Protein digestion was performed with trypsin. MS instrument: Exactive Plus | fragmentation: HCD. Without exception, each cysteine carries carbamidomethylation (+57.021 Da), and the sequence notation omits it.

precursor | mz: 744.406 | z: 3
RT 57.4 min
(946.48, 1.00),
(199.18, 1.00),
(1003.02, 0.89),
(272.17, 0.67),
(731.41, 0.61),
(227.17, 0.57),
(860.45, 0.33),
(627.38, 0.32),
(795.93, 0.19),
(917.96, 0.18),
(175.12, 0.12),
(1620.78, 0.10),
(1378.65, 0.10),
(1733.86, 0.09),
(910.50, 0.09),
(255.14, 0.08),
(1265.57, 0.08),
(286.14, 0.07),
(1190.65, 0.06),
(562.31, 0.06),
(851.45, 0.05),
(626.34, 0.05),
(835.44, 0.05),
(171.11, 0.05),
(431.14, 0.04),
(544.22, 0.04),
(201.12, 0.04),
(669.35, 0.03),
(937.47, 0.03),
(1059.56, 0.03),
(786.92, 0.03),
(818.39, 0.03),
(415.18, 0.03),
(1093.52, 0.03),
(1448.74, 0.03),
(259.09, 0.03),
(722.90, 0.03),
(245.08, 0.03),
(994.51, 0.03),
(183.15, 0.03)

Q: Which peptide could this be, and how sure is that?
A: LIIGDEEPIQGRPADILEPR (confidence 99%)

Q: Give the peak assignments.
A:
- 171.11: int IG
- 175.12: y1
- 199.18: a2
- 227.17: b2
- 245.08: int DE
- 255.14: y2-NH3
- 259.09: int EE
- 272.17: y2
- 286.14: int IGD
- 415.18: int IGDE
- 431.14: int GDEE
- 562.31: y10^2
- 626.34: y11^2
- 627.38: y5
- 722.90: y13-NH3^2
- 731.41: y13^2
- 786.92: y14-H2O^2
- 795.93: y14^2
- 851.45: y15-H2O^2
- 860.45: y15^2
- 910.50: y8
- 917.96: y16^2
- 937.47: y17-H2O^2
- 946.48: y17^2
- 994.51: y18-NH3^2
- 1003.02: y18^2
- 1059.56: y19^2

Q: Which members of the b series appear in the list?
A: b2.

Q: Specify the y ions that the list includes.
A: y1, y2, y5, y8, y10, y11, y13, y14, y15, y16, y17, y18 and y19.